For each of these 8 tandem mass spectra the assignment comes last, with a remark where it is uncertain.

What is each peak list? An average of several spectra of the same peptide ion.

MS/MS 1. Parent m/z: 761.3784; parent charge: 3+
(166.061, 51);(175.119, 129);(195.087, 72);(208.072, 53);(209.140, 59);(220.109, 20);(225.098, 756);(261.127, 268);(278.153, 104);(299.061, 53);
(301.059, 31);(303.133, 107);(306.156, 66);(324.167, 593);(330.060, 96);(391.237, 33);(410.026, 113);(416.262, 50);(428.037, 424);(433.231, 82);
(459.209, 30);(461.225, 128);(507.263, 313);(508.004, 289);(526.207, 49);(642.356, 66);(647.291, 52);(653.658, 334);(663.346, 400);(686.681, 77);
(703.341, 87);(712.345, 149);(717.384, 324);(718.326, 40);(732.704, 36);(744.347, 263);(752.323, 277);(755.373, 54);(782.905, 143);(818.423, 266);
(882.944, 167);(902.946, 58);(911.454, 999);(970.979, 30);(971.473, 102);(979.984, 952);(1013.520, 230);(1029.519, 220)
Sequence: SHVHGEAMPASATAHRPELAGR [fairly confident, 90%]
Marked peaks: y1 +R 175.119, y4 +LAG 416.262, y6 +PE 642.356, y14(2+) 717.384, y15(2+) +M 782.905, y16(2+) +A 818.423, y17(2+) +E 882.944, y18(2+) +G 911.454, y19(2+) +H 979.984, y19(3+) 653.658, y20(2+) +V 1029.519, y20(3+) 686.681, b2 +SH 225.098, b3 +V 324.167, b4 +H 461.225, b6 +GE 647.291, b7 +A 718.326, y18-17(2+) 902.946, y19-18(2+) 970.979, y19-17(2+) 971.473, b3-18 306.156, a4 433.231, precursor-18(3+) 755.373, int HG 195.087

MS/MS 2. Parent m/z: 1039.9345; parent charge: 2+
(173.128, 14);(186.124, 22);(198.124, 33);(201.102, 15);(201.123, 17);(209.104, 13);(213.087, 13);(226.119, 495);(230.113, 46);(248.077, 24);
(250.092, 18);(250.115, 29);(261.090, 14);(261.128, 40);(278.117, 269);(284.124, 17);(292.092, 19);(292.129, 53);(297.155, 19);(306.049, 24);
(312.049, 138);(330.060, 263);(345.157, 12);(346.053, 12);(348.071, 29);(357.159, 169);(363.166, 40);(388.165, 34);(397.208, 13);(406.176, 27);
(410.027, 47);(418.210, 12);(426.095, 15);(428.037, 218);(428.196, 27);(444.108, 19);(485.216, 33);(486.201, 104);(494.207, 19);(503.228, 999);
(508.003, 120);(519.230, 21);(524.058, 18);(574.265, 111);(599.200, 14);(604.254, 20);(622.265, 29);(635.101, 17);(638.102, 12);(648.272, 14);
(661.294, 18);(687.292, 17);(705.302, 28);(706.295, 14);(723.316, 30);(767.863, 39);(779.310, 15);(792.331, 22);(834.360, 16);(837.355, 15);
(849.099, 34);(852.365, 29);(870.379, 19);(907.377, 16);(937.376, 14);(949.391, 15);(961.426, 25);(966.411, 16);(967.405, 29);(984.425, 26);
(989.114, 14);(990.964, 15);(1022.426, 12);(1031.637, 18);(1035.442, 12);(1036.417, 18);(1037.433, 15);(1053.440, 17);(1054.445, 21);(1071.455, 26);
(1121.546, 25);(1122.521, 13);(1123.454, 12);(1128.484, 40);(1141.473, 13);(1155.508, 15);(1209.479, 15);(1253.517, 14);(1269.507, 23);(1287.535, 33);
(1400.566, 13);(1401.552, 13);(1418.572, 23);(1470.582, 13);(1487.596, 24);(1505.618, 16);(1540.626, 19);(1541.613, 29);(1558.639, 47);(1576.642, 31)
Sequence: SFGAMQTFNSSEMSAPQMQ [confident, 99%]
Marked peaks: y2 +MQ 278.117, y3 +Q 406.176, y4 +P 503.228, y5 +A 574.265, y6 +S 661.294, y7 +M 792.331, y11 1209.479, b3 +SFG 292.129, b4 +A 363.166, b5 +M 494.207, b6 +Q 622.265, b7 +T 723.316, b8 +F 870.379, b9 +N 984.425, b10 +S 1071.455, b12 +SE 1287.535, b13 +M 1418.572, b15 +SA 1576.642, y2-17 261.090, y3-18 388.165, y4-18 485.216, y4-17 486.201, b4-18 345.157, b6-18 604.254, b7-18 705.302, b8-18 852.365, b9-18 966.411, b9-17 967.405, b10-18 1053.440, b13-18 1400.566, b13-17 1401.552, b14-18 1487.596, b15-18 1558.639, int PQ-28 198.124, int PQ 226.119, int QT 230.113, int APQ 297.155, int PQM 357.159, int APQM 428.196, b7-18 iso1 706.295, b10-18 iso1 1054.445

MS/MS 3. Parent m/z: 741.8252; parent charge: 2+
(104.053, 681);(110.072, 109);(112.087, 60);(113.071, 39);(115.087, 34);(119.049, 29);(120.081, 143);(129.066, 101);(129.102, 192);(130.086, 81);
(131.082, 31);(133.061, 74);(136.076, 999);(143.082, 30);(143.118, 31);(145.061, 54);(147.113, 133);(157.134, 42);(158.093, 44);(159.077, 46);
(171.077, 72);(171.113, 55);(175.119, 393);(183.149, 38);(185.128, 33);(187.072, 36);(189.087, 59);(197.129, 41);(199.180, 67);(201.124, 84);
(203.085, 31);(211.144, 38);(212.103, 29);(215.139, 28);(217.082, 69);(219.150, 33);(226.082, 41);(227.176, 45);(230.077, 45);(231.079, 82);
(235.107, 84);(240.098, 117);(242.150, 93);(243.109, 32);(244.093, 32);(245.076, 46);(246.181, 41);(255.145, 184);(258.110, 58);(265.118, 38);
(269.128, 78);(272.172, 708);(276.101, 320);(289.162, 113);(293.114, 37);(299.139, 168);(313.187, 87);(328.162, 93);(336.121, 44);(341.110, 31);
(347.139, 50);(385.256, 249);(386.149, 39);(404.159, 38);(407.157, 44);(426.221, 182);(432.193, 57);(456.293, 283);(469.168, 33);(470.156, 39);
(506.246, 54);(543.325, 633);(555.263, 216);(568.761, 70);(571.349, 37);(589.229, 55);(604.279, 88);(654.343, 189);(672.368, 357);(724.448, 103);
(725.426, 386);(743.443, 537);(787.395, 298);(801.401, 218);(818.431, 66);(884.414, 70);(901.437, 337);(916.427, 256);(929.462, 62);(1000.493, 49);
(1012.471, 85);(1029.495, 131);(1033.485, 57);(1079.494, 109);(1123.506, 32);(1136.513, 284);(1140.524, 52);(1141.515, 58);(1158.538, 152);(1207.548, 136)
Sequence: SGMAGYDFVEHNR [confident, 99%]
Marked peaks: y1 +R 175.119, y2 +N 289.162, y3 +H 426.221, y4 +E 555.263, y6 +FV 801.401, y7 +D 916.427, y8 +Y 1079.494, y9 +G 1136.513, y9(2+) 568.761, y10 +A 1207.548, y10(2+) 604.279, b2 +SG 145.061, b3 +M 276.101, b4 +A 347.139, b5 +G 404.159, y1-17 158.093, b5-18 386.149, int GYD 336.121, int AGYD 407.157, immonium M 104.053, immonium H 110.072, immonium R-17 112.087, immonium F 120.081, immonium Y 136.076

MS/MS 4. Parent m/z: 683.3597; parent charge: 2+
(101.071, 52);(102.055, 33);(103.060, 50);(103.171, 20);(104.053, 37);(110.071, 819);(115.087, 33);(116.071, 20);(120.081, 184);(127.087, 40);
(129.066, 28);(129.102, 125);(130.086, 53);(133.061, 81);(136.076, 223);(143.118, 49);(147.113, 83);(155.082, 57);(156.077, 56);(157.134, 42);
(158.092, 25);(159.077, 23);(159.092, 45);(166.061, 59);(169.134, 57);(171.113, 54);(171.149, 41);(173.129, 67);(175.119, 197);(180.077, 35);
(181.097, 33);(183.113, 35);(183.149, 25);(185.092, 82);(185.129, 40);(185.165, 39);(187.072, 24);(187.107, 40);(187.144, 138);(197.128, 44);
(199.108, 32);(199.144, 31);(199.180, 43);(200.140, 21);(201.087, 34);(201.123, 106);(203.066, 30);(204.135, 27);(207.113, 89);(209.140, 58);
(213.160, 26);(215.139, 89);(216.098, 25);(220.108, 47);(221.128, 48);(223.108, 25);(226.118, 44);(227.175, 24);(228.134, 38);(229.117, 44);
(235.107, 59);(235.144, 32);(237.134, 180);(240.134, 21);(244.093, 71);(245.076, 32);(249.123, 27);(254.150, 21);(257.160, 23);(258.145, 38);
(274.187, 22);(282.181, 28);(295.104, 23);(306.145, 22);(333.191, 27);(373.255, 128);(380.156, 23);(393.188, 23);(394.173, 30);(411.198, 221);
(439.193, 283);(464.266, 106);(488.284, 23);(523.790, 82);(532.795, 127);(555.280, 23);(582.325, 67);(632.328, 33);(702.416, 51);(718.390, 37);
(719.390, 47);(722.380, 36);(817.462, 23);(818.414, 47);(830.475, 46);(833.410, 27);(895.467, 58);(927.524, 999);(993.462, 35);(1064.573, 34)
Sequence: SDVHPQTLDVVR [confident, 99%]
Marked peaks: y1 +R 175.119, y2 +V 274.187, y3 +V 373.255, y4 +D 488.284, y6 +TL 702.416, y7 +Q 830.475, y8 +P 927.524, y8(2+) 464.266, y9(2+) +H 532.795, y10(2+) +V 582.325, b2 +SD 203.066, b4 +VH 439.193, b9 993.462, y1-17 158.092, y2-17 257.160, y9-18(2+) 523.790, a4 411.198, int VV-28 171.149, int TL-28 187.144, int TL-18 197.128, int VV 199.144, int LD-28 201.123, int VH-28 209.140, int TL 215.139, int PQ 226.118, int LD 229.117, int VH 237.134, int PQTLD 555.280, immonium Q 101.071, immonium H 110.071

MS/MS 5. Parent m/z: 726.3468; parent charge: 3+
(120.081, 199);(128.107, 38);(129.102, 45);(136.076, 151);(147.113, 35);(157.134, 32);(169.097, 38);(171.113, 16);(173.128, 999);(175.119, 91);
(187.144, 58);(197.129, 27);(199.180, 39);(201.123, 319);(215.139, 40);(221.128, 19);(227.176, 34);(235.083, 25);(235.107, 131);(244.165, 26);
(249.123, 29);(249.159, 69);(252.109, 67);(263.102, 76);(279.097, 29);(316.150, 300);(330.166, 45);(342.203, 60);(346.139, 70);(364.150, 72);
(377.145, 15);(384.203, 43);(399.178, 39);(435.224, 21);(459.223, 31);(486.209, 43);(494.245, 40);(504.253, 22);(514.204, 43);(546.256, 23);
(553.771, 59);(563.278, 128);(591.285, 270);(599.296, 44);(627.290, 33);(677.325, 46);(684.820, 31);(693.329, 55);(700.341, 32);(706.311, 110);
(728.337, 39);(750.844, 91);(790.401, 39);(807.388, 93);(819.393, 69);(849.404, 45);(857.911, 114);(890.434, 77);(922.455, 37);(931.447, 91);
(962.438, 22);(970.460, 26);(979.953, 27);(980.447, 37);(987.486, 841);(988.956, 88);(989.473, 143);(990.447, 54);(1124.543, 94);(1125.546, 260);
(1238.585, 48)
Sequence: SLDFTIDFNHPAIDSSNQR [confident, 99%]
Marked peaks: y1 +R 175.119, y4 +SNQ 504.253, y5 +S 591.285, y6 +D 706.311, y7 +I 819.393, y8 +A 890.434, y9 +P 987.486, y9(2+) 494.245, y10 +H 1124.543, y11 +N 1238.585, y12(2+) +F 693.329, y13(2+) +D 750.844, y14(2+) +I 807.388, y15(2+) +T 857.911, y16(2+) +F 931.447, y17(2+) +D 988.956, b2 +SL 201.123, b3 +D 316.150, y9-17 970.460, y10-18(2+) 553.771, y12-17(2+) 684.820, y15-17(2+) 849.404, y17-18(2+) 979.953, y17-17(2+) 980.447, b5-18 546.256, a2 173.128, int PA 169.097, int TI-28 187.144, int TI-18 197.129, int TI 215.139, int FT-28 221.128, int DF-28 235.107, int FT 249.123, int NH 252.109, int DF 263.102, int TID 330.166, int DFT-18 346.139, int DFT 364.150, int DFN 377.145, int FNH 399.178, int DFNH 514.204, immonium F 120.081, y17(2+) iso1 989.473

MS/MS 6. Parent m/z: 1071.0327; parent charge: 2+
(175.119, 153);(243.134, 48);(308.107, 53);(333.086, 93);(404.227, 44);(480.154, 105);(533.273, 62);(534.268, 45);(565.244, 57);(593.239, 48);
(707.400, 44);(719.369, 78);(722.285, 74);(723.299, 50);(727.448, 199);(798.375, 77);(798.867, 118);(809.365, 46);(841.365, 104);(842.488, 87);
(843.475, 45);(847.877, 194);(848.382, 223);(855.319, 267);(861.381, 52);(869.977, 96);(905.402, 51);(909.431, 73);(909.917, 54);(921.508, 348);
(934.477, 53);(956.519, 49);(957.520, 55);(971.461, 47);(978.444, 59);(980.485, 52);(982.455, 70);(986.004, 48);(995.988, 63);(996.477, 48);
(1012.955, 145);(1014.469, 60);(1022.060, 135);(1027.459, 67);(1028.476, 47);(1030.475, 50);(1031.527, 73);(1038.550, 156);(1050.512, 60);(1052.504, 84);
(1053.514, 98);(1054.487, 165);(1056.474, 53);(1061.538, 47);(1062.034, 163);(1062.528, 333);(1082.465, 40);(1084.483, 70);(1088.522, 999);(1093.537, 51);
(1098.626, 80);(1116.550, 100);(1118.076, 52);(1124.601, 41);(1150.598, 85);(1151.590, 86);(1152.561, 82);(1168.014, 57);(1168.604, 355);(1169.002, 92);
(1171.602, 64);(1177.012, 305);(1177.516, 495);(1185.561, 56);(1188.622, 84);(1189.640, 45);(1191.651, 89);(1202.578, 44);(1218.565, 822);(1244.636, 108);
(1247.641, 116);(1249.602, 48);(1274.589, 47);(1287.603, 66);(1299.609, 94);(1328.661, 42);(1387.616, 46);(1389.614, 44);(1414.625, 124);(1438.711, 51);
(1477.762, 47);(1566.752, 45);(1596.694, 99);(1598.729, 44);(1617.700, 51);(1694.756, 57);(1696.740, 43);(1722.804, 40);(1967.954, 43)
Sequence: RQQASLEEQN(deam)NDALSPAIR [leaning, 80%]; or RQQASLEEQNN(deam)DALSPAIR [doubtful, 10%]
The site of the modification is ambiguous.
Marked peaks (best match): y1 +R 175.119, y7 727.448, y8 +D 842.488, y9 +N 956.519, y12 +EQN(deam) 1328.661, b10 1185.561, b11 +N 1299.609, b12 +D 1414.625, b14 +AL 1598.729, y10-17 1054.487, y18-17 1967.954, b9-18 1052.504, b9-17 1053.514, precursor-18(2+) 1062.034, precursor-17(2+) 1062.528, y9 iso1 957.520

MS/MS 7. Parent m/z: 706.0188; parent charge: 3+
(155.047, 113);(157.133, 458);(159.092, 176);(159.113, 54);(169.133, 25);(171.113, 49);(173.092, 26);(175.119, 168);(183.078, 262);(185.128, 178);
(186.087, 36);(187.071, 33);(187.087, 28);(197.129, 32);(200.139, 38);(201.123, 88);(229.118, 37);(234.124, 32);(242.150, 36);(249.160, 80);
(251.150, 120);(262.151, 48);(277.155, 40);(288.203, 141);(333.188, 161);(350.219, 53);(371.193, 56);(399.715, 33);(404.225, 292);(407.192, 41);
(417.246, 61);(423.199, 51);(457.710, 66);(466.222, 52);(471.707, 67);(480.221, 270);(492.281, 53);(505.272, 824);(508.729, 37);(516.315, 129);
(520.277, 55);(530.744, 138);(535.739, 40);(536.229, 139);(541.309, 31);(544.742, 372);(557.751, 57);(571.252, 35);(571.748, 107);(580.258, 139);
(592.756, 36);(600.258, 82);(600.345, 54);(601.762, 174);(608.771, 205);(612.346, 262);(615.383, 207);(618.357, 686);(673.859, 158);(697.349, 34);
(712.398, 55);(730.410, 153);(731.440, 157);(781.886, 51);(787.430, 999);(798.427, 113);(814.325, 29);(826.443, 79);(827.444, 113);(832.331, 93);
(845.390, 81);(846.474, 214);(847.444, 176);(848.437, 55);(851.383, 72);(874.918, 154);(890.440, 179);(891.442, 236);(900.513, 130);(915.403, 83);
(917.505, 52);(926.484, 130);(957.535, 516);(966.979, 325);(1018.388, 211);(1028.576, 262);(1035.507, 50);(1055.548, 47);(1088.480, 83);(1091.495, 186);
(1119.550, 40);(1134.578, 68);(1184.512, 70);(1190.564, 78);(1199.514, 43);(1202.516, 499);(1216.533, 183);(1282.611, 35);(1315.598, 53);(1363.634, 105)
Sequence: RIAEAAWQVN(deam)ESTENIGAR [leaning, 80%]; or RIAEAAWQVNESTEN(deam)IGAR [doubtful, 10%]
The site of the modification is ambiguous.
Marked peaks (best match): y1 +R 175.119, y10 1091.495, y11 +V 1190.564, b5 541.309, b6 +A 612.346, b7 +W 798.427, b7(2+) 399.715, b8 +Q 926.484, y9-17(2+) 480.221, b5-18(2+) 262.151, immonium W 159.092

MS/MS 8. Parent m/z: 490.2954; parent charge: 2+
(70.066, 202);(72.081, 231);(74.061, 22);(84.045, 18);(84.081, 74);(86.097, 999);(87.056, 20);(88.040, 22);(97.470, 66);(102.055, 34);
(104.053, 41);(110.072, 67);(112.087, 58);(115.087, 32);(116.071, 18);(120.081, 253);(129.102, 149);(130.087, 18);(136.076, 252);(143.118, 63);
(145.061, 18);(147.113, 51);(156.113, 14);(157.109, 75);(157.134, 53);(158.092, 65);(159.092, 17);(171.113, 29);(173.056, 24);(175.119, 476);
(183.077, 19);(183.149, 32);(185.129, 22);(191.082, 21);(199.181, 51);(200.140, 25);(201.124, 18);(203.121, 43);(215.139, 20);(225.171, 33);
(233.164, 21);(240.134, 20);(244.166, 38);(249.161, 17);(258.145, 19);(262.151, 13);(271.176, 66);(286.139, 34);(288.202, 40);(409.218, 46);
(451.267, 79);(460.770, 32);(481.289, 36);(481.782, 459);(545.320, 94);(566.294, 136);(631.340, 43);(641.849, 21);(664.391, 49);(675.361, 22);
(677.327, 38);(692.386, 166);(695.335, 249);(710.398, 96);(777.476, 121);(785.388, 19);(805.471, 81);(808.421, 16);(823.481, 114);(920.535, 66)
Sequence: RLGAFFIR [confident, 99%]
Marked peaks: y1 +R 175.119, y2 +I 288.202, y6 710.398, y7 +L 823.481, b5 545.320, b6 +F 692.386, b7 +I 805.471, y1-18 157.109, y1-17 158.092, y2-17 271.176, b6-17 675.361, a6 664.391, a7 777.476, precursor-18(2+) 481.289, precursor-17(2+) 481.782, int LG-28 143.118, int LG 171.113, immonium L/I 86.097, immonium R-17 112.087, immonium F 120.081, y1-17 iso1 159.092

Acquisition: Origin (species): Escherichia coli. The technique used to fragment the peptides was HCD.